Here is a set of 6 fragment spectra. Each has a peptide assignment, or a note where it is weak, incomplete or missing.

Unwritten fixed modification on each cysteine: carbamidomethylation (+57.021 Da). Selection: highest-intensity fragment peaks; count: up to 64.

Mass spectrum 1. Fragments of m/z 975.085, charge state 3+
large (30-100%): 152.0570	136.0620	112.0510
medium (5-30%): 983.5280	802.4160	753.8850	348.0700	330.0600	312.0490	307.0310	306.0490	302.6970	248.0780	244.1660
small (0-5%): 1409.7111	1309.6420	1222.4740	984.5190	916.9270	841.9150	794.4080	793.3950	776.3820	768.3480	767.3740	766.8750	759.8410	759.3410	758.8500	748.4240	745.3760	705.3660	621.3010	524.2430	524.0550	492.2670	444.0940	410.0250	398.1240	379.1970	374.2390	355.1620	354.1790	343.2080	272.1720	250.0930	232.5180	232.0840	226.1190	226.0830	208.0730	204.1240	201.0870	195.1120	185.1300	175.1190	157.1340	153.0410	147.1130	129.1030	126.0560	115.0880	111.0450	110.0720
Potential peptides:
1. T[Phospho]MTHTATSNT[Phospho]NPPPSNQPQQQQGGIK 15%
2. T[Phospho]MTHTATS[Phospho]NTNPPPSNQPQQQQGGIK 5%
3. TMTHT[Phospho]ATSNT[Phospho]NPPPSNQPQQQQGGIK 5%
4. another sequence or form 75%
Measured neutral mass: 2922.233 Da
Interpreted peaks (best match): 110.0720 is immonium H, 129.1030 is y1-H2O, 147.1130 is y1, 374.2390 is y4, 492.2670 is y9++, 705.3660 is y13++, 745.3760 is y14-NH3++, 753.8850 is y14++, 802.4160 is y15++, 983.5280 is y9, 1222.4740 is b11-H3PO4, 1409.7111 is y13

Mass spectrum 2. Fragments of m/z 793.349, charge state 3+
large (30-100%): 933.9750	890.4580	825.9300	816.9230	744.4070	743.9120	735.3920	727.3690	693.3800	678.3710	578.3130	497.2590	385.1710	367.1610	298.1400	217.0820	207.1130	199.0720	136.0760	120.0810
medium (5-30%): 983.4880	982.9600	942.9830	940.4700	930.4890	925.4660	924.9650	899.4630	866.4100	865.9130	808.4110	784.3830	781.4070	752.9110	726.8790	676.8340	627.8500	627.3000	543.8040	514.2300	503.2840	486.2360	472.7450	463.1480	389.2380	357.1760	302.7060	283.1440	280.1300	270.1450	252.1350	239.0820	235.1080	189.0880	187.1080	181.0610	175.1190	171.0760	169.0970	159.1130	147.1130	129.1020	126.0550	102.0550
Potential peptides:
1. ESVSFYNTVS[Phospho]RPAS[Phospho]PVGGHRA 90%
Cleavages seen: 3 of 20 | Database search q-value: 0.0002 | Measured neutral mass: 2377.025 Da | Order taken from the database: E1-S2, V3-S14, P15-V16, G17-A21
Interpreted peaks: 102.0550 is a1, 120.0810 is immonium F, 136.0760 is immonium Y, 189.0880 is a2, 199.0720 is b2-H2O, 217.0820 is b2, 298.1400 is b3-H2O, 385.1710 is b4-H2O, 497.2590 is y5, 543.8040 is y11-H3PO4++, 627.3000 is y12-H3PO4++, 676.8340 is y13-H3PO4++, 693.3800 is y7, 727.3690 is y14-H3PO4++, 784.3830 is y15-H3PO4++, 865.9130 is y16-H3PO4++, 866.4100 is y16-H3PO4++ M+1, 930.4890 is y10-H3PO4, 982.9600 is y18-H3PO4++

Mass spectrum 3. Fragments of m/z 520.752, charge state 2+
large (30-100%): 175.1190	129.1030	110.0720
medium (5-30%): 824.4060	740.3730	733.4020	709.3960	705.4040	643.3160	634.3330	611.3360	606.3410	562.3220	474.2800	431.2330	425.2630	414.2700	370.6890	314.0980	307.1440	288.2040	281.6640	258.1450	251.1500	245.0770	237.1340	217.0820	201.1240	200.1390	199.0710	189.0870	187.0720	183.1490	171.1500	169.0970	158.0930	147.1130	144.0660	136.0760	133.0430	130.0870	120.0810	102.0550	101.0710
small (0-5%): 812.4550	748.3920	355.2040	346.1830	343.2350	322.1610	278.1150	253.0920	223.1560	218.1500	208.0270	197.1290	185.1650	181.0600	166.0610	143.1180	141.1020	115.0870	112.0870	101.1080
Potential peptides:
1. DTDFHHLR 99%
Cleavages seen: 6 of 7 | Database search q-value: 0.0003 | Measured neutral mass: 1039.489 Da | Order taken from the database: D1-T2
Interpreted peaks: 110.0720 is immonium H, 112.0870 is immonium R-NH3, 120.0810 is immonium F, 158.0930 is y1-NH3, 175.1190 is y1, 189.0870 is a2, 199.0710 is b2-H2O, 217.0820 is b2, 281.6640 is y4++, 288.2040 is y2, 314.0980 is b3-H2O, 355.2040 is y5++, 425.2630 is y3, 562.3220 is y4, 709.3960 is y5

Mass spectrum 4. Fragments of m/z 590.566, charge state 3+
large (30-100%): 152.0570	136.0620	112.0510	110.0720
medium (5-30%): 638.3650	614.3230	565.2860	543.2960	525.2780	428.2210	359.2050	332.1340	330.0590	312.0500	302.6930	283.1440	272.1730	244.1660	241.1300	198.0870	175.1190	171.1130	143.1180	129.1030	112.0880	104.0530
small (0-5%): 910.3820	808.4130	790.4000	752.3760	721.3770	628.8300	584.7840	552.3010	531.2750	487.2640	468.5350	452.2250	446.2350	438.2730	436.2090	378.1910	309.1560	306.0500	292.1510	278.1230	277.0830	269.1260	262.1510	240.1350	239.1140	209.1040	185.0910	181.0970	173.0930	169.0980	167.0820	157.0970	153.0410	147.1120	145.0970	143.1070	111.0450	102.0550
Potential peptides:
1. AGS[Phospho]AHGTMASGVHS[Phospho]PSR 95%
Cleavages seen: 4 of 16 | Measured neutral mass: 1768.676 Da | Order taken from the database: A1-V12, H13-S14
Interpreted peaks: 104.0530 is immonium M, 110.0720 is immonium H, 112.0880 is immonium R-NH3, 175.1190 is y1, 198.0870 is b3-H3PO4, 262.1510 is y2, 269.1260 is b4-H3PO4, 283.1440 is y5-H3PO4++, 332.1340 is y5++, 359.2050 is y3, 428.2210 is y4-H3PO4, 565.2860 is y5-H3PO4, 584.7840 is y12-H3PO4++, 721.3770 is y7-H3PO4, 808.4130 is y8-H3PO4, 910.3820 is b11-H3PO4

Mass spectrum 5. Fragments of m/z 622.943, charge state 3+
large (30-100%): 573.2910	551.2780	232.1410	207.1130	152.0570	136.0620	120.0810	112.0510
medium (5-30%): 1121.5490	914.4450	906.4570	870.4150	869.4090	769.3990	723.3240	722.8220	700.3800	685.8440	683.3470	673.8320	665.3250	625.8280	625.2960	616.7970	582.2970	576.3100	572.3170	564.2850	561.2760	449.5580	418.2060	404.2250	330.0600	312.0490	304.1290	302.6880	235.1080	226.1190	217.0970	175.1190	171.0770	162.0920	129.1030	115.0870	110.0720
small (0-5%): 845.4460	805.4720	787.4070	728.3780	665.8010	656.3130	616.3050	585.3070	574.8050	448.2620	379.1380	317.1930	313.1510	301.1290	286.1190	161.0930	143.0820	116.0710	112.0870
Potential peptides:
1. FSSTPQS[Phospho]QHSQPASAAR 60%
2. FSSTPQSQHS[Phospho]QPASAAR 35%
Measured neutral mass: 1865.807 Da
Interpreted peaks (best match): 110.0720 is immonium H, 112.0870 is immonium R-NH3, 120.0810 is immonium F, 175.1190 is y1, 207.1130 is a2, 217.0970 is b2-H2O, 235.1080 is b2, 304.1290 is b3-H2O, 313.1510 is SQP internal, 317.1930 is y3, 404.2250 is y4, 561.2760 is y11-H3PO4++, 572.3170 is y6, 673.8320 is y13-H3PO4++, 683.3470 is y7-NH3, 700.3800 is y7, 722.8220 is y13++, 723.3240 is y13++ M+1, 769.3990 is y8-H2O, 787.4070 is y8, 906.4570 is y9-H2O, 1121.5490 is y11-H3PO4

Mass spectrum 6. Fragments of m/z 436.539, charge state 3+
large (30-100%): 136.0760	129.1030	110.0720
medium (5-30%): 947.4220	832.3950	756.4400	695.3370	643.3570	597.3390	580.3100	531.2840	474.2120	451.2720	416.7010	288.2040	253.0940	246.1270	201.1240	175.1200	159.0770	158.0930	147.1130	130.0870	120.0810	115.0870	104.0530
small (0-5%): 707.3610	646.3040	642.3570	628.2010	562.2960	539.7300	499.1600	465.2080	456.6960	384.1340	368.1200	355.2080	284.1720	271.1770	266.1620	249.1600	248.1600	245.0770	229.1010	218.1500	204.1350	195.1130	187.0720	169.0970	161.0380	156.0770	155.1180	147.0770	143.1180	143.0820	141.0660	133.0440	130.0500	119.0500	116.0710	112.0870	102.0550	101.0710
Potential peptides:
1. TKMDHDEYIR 99%
Cleavages seen: 8 of 9 | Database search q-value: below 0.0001 | Measured neutral mass: 1306.595 Da | Order taken from the database: T1-K2
Interpreted peaks: 102.0550 is immonium E, 104.0530 is immonium M, 110.0720 is immonium H, 112.0870 is immonium R-NH3, 136.0760 is immonium Y, 158.0930 is y1-NH3, 175.1200 is y1, 245.0770 is DE internal, 253.0940 is DH internal, 271.1770 is y2-NH3, 288.2040 is y2, 368.1200 is DHD internal, 384.1340 is MDH internal, 416.7010 is y6++, 451.2720 is y3, 465.2080 is y7-H2O++, 474.2120 is y7++, 499.1600 is MDHD internal, 539.7300 is y8++, 562.2960 is y4-H2O, 580.3100 is y4, 695.3370 is y5, 832.3950 is y6, 947.4220 is y7

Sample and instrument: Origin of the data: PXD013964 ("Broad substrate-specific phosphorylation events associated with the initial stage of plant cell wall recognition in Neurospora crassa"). This sample is of Neurospora crassa origin. The proteins underwent trypsin digestion. Spectra were acquired on Q Exactive.